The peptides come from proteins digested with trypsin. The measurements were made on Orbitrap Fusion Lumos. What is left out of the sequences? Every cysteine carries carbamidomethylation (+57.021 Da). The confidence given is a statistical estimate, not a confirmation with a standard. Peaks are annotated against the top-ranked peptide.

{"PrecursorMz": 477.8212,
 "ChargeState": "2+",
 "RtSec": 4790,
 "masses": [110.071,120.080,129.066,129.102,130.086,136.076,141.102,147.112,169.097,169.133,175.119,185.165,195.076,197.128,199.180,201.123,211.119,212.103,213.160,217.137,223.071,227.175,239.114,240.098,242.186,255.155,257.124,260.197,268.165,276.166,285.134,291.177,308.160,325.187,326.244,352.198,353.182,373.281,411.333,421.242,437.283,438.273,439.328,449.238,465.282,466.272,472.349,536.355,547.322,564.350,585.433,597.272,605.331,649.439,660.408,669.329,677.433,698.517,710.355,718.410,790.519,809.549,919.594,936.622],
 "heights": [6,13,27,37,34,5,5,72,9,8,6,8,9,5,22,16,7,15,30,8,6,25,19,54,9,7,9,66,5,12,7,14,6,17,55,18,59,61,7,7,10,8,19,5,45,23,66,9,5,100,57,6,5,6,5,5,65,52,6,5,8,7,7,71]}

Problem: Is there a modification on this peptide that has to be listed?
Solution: None.

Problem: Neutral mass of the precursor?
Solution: Using (m/z − 1.00728) × 2, the mass is 953.628 Da.

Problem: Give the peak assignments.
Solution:
- 147.112: y1 +K
- 260.197: y2 +L
- 373.281: y3 +L
- 472.349: y4 +V
- 585.433: y5 +L
- 698.517: y6 +L
- 257.124: b2 +QQ
- 129.102: y1-H2O
- 130.086: y1-NH3
- 242.186: y2-H2O
- 809.549: y7-NH3
- 239.114: b2-H2O
- 240.098: b2-NH3
- 352.198: b3-H2O
- 353.182: b3-NH3
- 465.282: b4-H2O
- 564.350: b5-H2O
- 677.433: b6-H2O
- 790.519: b7-H2O
- 185.165: internal LV-CO
- 199.180: internal LL-CO
- 213.160: internal LV
- 227.175: internal LL
- 326.244: internal LLV
- 439.328: internal LLVL

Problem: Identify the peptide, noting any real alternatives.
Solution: QQLLVLLK 0.99

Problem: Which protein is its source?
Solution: CBS domain-containing protein (g.30275, A0A1B6G8Z4, Cuerna arida), residues 111 to 118.

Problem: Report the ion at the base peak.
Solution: The signal at m/z 564.350 is annotated b5-H2O: the first 5 residues (QQLLV), charge 1+ after loss of water.